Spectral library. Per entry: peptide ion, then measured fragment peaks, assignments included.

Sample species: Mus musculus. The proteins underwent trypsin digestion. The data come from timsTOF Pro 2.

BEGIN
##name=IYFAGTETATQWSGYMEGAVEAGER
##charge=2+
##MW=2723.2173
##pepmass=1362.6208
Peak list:
249.155 -> I=292 = a2
361.183 -> I=304 = y3
377.205 -> I=192
382.209 -> I=234
424.221 -> I=166 = b3
432.219 -> I=641 = y4
507.260 -> I=175
514.124 -> I=171
561.264 -> I=999 = y5
635.312 -> I=220 = b6-H2O
644.289 -> I=206
653.332 -> I=187 = b6
660.332 -> I=330 = y6
715.244 -> I=175
726.031 -> I=173
731.356 -> I=145 = y7
749.875 -> I=211
754.387 -> I=222
761.291 -> I=164
764.367 -> I=349 = b7-H2O
782.374 -> I=136 = b7
788.380 -> I=143 = y8
794.377 -> I=185
812.787 -> I=175
817.876 -> I=220
860.912 -> I=150
863.329 -> I=152
871.398 -> I=190
883.421 -> I=325 = b8
887.206 -> I=164
892.302 -> I=178
909.422 -> I=178
912.473 -> I=143
917.421 -> I=271 = y9
919.459 -> I=136
936.454 -> I=246 = b9-H2O
938.394 -> I=173
940.682 -> I=283
954.436 -> I=274
954.461 -> I=204 = b9
955.473 -> I=337
956.461 -> I=183
972.489 -> I=164
983.504 -> I=213
1028.904 -> I=180
1033.272 -> I=241
1037.498 -> I=171 = b10-H2O
1040.466 -> I=232
1048.482 -> I=316 = y10
1052.379 -> I=236
1055.506 -> I=648 = b10
1057.350 -> I=152
1106.981 -> I=220 = y21-NH3^2
1106.997 -> I=194
1116.972 -> I=274
1117.509 -> I=276
1136.510 -> I=185
1142.005 -> I=227 = y22-H2O^2
1146.016 -> I=154
1146.031 -> I=379
1146.532 -> I=693
1147.055 -> I=192
1149.520 -> I=192
1151.507 -> I=241
1151.587 -> I=131
1165.107 -> I=143
1166.558 -> I=314 = b11-NH3
1172.497 -> I=185
1174.525 -> I=309
1184.557 -> I=475
1198.572 -> I=131
1224.240 -> I=171
1224.538 -> I=353 = y23^2
1225.067 -> I=241
1226.516 -> I=220
1231.583 -> I=185
1235.515 -> I=201
1260.567 -> I=255
1263.582 -> I=152
1268.567 -> I=421 = y12
1269.505 -> I=194
1290.567 -> I=143
1306.583 -> I=190
1311.676 -> I=136
1337.577 -> I=131 = y13-H2O
1347.066 -> I=204
1353.604 -> I=342 = parent-H2O^2
1355.557 -> I=175
1356.592 -> I=442
1365.098 -> I=239
1365.156 -> I=199
1369.636 -> I=335 = b12
1378.633 -> I=175
1458.749 -> I=152
1541.681 -> I=323 = y14
1556.744 -> I=161
1575.642 -> I=199
1669.724 -> I=262 = y15
1676.760 -> I=159 = b15
1676.782 -> I=169
END
P(correct): 99%

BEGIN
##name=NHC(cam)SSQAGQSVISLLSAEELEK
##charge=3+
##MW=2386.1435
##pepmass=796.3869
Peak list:
269.124 -> I=107
276.151 -> I=84 = y2
286.137 -> I=87
302.167 -> I=84
318.144 -> I=140
340.121 -> I=112
350.133 -> I=88
360.157 -> I=106
412.135 -> I=161 = b3
412.656 -> I=87 = b8-H2O^2
413.152 -> I=93 = b8-NH3^2
414.267 -> I=128
416.676 -> I=84
421.661 -> I=188 = b8^2
429.245 -> I=228
431.189 -> I=109
451.246 -> I=96
452.218 -> I=116
466.711 -> I=141
470.203 -> I=111
479.231 -> I=120
485.692 -> I=245 = b9^2
492.203 -> I=105
502.337 -> I=122
503.178 -> I=100
507.278 -> I=96 = y9-H2O^2
520.206 -> I=376 = b10-H2O^2
520.704 -> I=680 = b10-NH3^2
529.211 -> I=148 = b10^2
532.234 -> I=111
537.263 -> I=85
540.733 -> I=108
561.294 -> I=90
566.268 -> I=167
569.737 -> I=255 = b11-H2O^2
571.779 -> I=96
577.194 -> I=90
577.331 -> I=111
590.257 -> I=110
599.354 -> I=115
606.335 -> I=115
618.774 -> I=87
632.270 -> I=194
632.345 -> I=120
636.334 -> I=85
643.327 -> I=89
645.257 -> I=102
647.330 -> I=102 = y5
648.319 -> I=124
660.792 -> I=120
669.364 -> I=98
669.798 -> I=169 = b13-H2O^2
678.802 -> I=131 = b13^2
681.304 -> I=113
689.320 -> I=109
691.370 -> I=134
714.259 -> I=346 = b6
718.363 -> I=175 = y6
719.860 -> I=420
730.352 -> I=87
739.345 -> I=135
765.062 -> I=99
767.342 -> I=131
768.263 -> I=85 = b7-NH3
774.353 -> I=141
785.304 -> I=491 = b7
786.363 -> I=139
787.383 -> I=85 = y7-H2O
788.866 -> I=91
800.388 -> I=93
802.434 -> I=100
805.392 -> I=999 = y7
842.320 -> I=226 = b8
907.490 -> I=100
911.521 -> I=220
912.522 -> I=281
914.500 -> I=126
915.490 -> I=117
918.477 -> I=997 = y8
931.428 -> I=85
933.448 -> I=86
959.526 -> I=98
970.380 -> I=185 = b9
976.549 -> I=99
978.514 -> I=166
979.530 -> I=114
990.519 -> I=103
1004.551 -> I=97
1031.568 -> I=320 = y9
1039.397 -> I=220 = b10-H2O
1040.393 -> I=302 = b10-NH3
1057.409 -> I=116 = b10
1058.413 -> I=141 = b10 iso1
1079.570 -> I=204
1118.594 -> I=808 = y10
1151.598 -> I=96
1156.476 -> I=157 = b11
1231.681 -> I=421 = y11
1233.687 -> I=127
1335.643 -> I=88
END
P(correct): 99%

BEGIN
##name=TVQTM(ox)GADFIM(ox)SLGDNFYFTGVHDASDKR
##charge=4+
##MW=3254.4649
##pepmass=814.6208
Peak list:
217.068 -> I=88
303.212 -> I=225 = y2
330.181 -> I=86
348.157 -> I=100 = internal-IM(ox)S
378.145 -> I=114
403.186 -> I=86
410.673 -> I=126
412.205 -> I=67
430.226 -> I=92 = b4
434.165 -> I=127 = internal-GDNF
469.201 -> I=76
471.721 -> I=70
492.175 -> I=93
493.177 -> I=139
510.204 -> I=82
514.213 -> I=72
516.719 -> I=93
539.231 -> I=109
540.749 -> I=75
547.249 -> I=84
569.267 -> I=88
573.271 -> I=101
574.245 -> I=95
580.201 -> I=155
602.225 -> I=67
616.253 -> I=90
620.236 -> I=179
623.247 -> I=77
625.792 -> I=82
643.270 -> I=73
647.306 -> I=81
648.781 -> I=69
649.787 -> I=113
655.705 -> I=84
671.319 -> I=69
681.252 -> I=99
687.315 -> I=92 = b7-H2O
691.329 -> I=101 = y6
698.347 -> I=127 = y12^2
698.992 -> I=71
699.337 -> I=107
705.334 -> I=67 = b7
706.270 -> I=78
717.760 -> I=85
719.309 -> I=82
726.680 -> I=90
728.213 -> I=75
735.330 -> I=73
739.331 -> I=69
741.349 -> I=113
756.354 -> I=69 = b8-CH4SO
758.019 -> I=67
767.297 -> I=99
772.372 -> I=259
781.327 -> I=67
783.159 -> I=86
806.126 -> I=72
806.345 -> I=96
816.398 -> I=192
820.352 -> I=325 = b8
821.344 -> I=105
828.381 -> I=200
828.893 -> I=123 = y14^2
829.396 -> I=243 = y14^2 iso1
852.800 -> I=87
880.384 -> I=73
886.408 -> I=271 = y15^2
886.905 -> I=322 = y15^2 iso1
899.446 -> I=152
904.434 -> I=96
906.910 -> I=99
914.915 -> I=793 = y16^2
915.411 -> I=999 = y16^2 iso1
937.488 -> I=70
949.409 -> I=127 = b9-H2O
950.424 -> I=95
952.419 -> I=109
967.423 -> I=256 = b9
968.421 -> I=299 = b9 iso1
971.458 -> I=305 = y17^2
976.444 -> I=80 = y26^3
977.469 -> I=69
984.493 -> I=81 = y9
997.960 -> I=120
1007.453 -> I=167
1013.789 -> I=90
1014.975 -> I=736 = y18^2
1022.979 -> I=67
1062.502 -> I=73 = b10-H2O
1073.569 -> I=68
1080.486 -> I=196 = b10
1082.503 -> I=108
1085.532 -> I=78 = y10
1088.496 -> I=106 = y19^2
1088.993 -> I=292
1136.038 -> I=92 = y20-H2O^2
1232.604 -> I=68 = y11
1296.551 -> I=127 = b12-H2O
1341.617 -> I=81
1526.604 -> I=68
END
P(correct): 99%

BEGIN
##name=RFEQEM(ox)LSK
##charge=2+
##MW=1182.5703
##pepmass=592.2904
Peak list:
213.087 -> I=68
237.136 -> I=87
239.129 -> I=70
258.104 -> I=83
260.195 -> I=121
261.128 -> I=68
267.143 -> I=134
268.131 -> I=73
276.180 -> I=86 = a2
277.083 -> I=179
294.189 -> I=99
298.134 -> I=77
304.177 -> I=102 = b2
311.103 -> I=80
315.152 -> I=63
330.108 -> I=65
330.139 -> I=65
346.093 -> I=68
347.229 -> I=204 = y3
357.203 -> I=68
378.181 -> I=119
387.184 -> I=76
405.199 -> I=112
405.702 -> I=147
417.229 -> I=87
419.177 -> I=97 = b6^2
419.664 -> I=80
422.669 -> I=65
427.177 -> I=62
431.222 -> I=68
433.220 -> I=205 = b3
448.231 -> I=65
453.225 -> I=134
456.223 -> I=66
459.184 -> I=69
473.237 -> I=80
477.226 -> I=99
487.171 -> I=107
487.217 -> I=84
487.235 -> I=69
493.714 -> I=73
499.760 -> I=74
503.261 -> I=72
509.767 -> I=75
511.756 -> I=66
517.777 -> I=63
525.257 -> I=87
527.732 -> I=68
530.260 -> I=89
535.264 -> I=76
536.259 -> I=101
544.278 -> I=180
545.743 -> I=81
550.835 -> I=74
551.286 -> I=118
560.293 -> I=999 = parent-CH4SO^2
561.277 -> I=375 = b4
565.224 -> I=63
583.285 -> I=93 = parent-H2O^2
583.780 -> I=85 = parent-NH3^2
617.320 -> I=110
646.309 -> I=73
648.296 -> I=71
662.327 -> I=127 = a5
664.357 -> I=70
672.342 -> I=85
690.318 -> I=505 = b5
701.404 -> I=71
706.337 -> I=72
729.350 -> I=64
734.259 -> I=80
741.315 -> I=64
745.359 -> I=149
746.367 -> I=240
773.357 -> I=562 = b6-CH4SO
775.353 -> I=137
785.419 -> I=159
792.372 -> I=134
805.422 -> I=87
809.400 -> I=285
837.352 -> I=471 = b6
838.378 -> I=66
858.443 -> I=224
875.414 -> I=442
880.407 -> I=64 = y7
886.438 -> I=157 = b7-CH4SO
922.439 -> I=262
922.479 -> I=145
924.450 -> I=68
943.482 -> I=80
945.474 -> I=110
945.488 -> I=69
951.446 -> I=63
958.450 -> I=66
963.471 -> I=127 = y8-CH4SO
974.481 -> I=176
991.478 -> I=70
1006.498 -> I=93
1022.440 -> I=145
1037.464 -> I=64 = b8
END
P(correct): 99%